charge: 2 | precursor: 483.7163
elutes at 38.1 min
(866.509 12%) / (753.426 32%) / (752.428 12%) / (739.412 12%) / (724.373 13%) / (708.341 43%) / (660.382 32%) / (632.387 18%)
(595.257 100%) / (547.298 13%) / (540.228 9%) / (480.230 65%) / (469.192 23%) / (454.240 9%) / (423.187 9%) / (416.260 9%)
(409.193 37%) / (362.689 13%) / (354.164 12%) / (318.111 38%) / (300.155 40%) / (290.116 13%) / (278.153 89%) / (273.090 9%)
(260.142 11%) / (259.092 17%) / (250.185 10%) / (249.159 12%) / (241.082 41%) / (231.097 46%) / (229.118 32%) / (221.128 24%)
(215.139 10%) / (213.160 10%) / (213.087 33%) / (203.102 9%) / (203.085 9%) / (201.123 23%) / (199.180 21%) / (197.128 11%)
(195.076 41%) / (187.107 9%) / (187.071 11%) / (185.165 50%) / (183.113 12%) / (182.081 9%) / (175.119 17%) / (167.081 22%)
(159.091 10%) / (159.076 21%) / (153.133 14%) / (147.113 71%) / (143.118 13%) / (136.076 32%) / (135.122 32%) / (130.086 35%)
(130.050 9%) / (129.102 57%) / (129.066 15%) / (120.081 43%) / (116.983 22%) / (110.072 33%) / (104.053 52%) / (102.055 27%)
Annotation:
ion	m/z
y1 +K	147.11
y2 +M	278.15
y3 +M	409.19
y4 +A	480.23
y5 +D	595.26
y6 +L	708.34
b2 +EE	259.09
y1-H2O	129.10
y1-NH3	130.09
y2-H2O	260.14
b2-H2O	241.08
b3-H2O	354.16
b4-H2O	469.19
b5-H2O	540.23
a1	102.06
a2	231.10
internal-DA-CO	159.08
internal-DA	187.07
internal-LD-CO	201.12
internal-AM	203.09
internal-LD	229.12
internal-LDA	300.16
internal-DAM	318.11
imm(M)	104.05
Proposed sequence: EELDAMMK
ID confidence: 99%
Could also be: nothing close
Mods: none | Formula: C39H67N9O15S2 | Measured neutral mass: 965.418 Da | Stretches of unproven order: none

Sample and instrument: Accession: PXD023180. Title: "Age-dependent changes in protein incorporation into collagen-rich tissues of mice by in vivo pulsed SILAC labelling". The sample material stems from Mus musculus. Conditions of this sample: treatment: pulsed SILAC heavy lysine diet. The enzyme used for digestion was trypsin. Fragmentation was done with HCD.